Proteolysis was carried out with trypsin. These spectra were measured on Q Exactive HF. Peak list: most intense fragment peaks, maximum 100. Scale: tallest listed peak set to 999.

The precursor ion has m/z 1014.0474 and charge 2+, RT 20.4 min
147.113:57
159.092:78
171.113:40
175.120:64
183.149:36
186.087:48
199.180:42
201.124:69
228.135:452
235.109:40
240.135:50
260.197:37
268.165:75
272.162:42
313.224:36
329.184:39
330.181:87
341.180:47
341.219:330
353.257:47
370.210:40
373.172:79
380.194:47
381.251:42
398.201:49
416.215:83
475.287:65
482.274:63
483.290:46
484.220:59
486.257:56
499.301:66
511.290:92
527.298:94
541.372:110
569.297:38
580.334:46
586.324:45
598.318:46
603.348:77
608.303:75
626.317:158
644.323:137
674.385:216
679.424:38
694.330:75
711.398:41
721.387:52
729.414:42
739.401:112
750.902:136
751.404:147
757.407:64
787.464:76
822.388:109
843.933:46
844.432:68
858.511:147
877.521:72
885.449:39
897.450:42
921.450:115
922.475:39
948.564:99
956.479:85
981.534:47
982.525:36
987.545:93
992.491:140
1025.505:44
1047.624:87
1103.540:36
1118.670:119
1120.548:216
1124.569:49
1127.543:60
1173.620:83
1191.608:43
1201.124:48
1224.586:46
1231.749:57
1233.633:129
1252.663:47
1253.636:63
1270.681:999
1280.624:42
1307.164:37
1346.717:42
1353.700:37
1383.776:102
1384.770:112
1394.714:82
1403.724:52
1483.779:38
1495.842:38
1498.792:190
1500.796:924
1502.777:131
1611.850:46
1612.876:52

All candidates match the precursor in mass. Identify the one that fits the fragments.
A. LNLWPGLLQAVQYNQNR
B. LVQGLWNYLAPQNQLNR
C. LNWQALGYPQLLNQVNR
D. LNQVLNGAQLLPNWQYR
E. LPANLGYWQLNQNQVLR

Answer: A
Matching b and y ions: 15 for A, 4 for B, 2 for C, 3 for D and 2 for E.

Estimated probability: 99%
What each peak is: imm. W = 159.092, y(1) = 175.120, b(2) = 228.135, internal-PGL = 268.165, a(3) = 313.224, b(3) = 341.219, internal-PGLL = 381.251, a(4) = 499.301, b(4) = 527.298, y(5) = 694.330, y(13)^2+ = 750.902, y(13)^2+ iso1 = 751.404, y(6) = 822.388, y(14)^2+ = 843.933, y(14)^2+ iso1 = 844.432, y(7) = 921.450, y(8) = 992.491, y(9)-NH3 = 1103.540, y(9) = 1120.548, y(10) = 1233.633, y(11) = 1346.717, y(12) = 1403.724, y(13)-NH3 = 1483.779, y(13) = 1500.796